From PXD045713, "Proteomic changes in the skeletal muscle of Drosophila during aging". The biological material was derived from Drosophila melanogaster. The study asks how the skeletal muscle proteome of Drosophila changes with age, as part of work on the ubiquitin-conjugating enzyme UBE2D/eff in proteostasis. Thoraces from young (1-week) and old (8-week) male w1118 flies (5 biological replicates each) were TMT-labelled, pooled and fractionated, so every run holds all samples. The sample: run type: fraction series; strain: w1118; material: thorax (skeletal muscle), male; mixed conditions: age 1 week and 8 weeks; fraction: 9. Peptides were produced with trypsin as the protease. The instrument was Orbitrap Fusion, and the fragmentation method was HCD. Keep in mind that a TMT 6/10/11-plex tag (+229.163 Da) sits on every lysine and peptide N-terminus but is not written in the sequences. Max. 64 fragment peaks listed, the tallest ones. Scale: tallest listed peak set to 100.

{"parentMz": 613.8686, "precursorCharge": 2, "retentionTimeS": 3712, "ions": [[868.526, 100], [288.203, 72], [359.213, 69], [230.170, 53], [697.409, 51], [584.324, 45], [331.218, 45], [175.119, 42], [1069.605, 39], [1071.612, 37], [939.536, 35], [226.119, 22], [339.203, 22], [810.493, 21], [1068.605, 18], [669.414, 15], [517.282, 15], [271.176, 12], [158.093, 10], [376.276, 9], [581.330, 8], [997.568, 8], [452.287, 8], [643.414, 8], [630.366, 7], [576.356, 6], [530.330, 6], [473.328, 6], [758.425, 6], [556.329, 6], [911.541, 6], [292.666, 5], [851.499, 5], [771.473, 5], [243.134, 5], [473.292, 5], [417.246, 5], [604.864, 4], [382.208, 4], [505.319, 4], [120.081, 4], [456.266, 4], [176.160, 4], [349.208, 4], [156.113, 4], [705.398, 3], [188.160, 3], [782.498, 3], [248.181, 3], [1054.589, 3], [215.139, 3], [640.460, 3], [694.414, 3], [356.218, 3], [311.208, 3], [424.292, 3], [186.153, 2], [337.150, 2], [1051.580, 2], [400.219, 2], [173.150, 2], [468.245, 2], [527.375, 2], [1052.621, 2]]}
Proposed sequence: EPQIIELR
P(correct): 99%
Elemental formula: C52[13C]4H96N13[15N]O16
Theoretical neutral mass: 1225.7233 Da
Precursor error: -0.6 ppm
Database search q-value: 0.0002
From protein: LD45836p (Vps37B, Q9VN88)
Protein positions: 64-71
Protein's organism: Drosophila melanogaster
Measured neutral mass: 1225.723 Da
Order taken from the database: none
Matched peaks: 175.12 (y(1) +R), 288.20 (y(2) +L), 417.25 (y(3) +E), 530.33 (y(4) +I), 643.41 (y(5) +I), 771.47 (y(6) +Q), 868.53 (y(7) +P), 359.21 (b(1) +E), 456.27 (b(2) +P), 584.32 (b(3) +Q), 697.41 (b(4) +I), 810.49 (b(5) +I), 939.54 (b(6) +E), 1052.62 (b(7) +L), 158.09 (y(1)-NH3), 271.18 (y(2)-NH3), 400.22 (y(3)-NH3), 851.50 (y(7)-NH3), 331.22 (a(1)), 556.33 (a(3)), 669.41 (a(4)), 782.50 (a(5)), 911.54 (a(6)), 604.86 (prec-H2O(2+)), 215.14 (internal-IE-CO), 226.12 (internal-PQ), 243.13 (internal-IE), 339.20 (internal-PQI), 356.22 (internal-IIE), 452.29 (internal-PQII), 581.33 (internal-PQIIE), 694.41 (internal-PQIIEL), 230.17 (tag ion)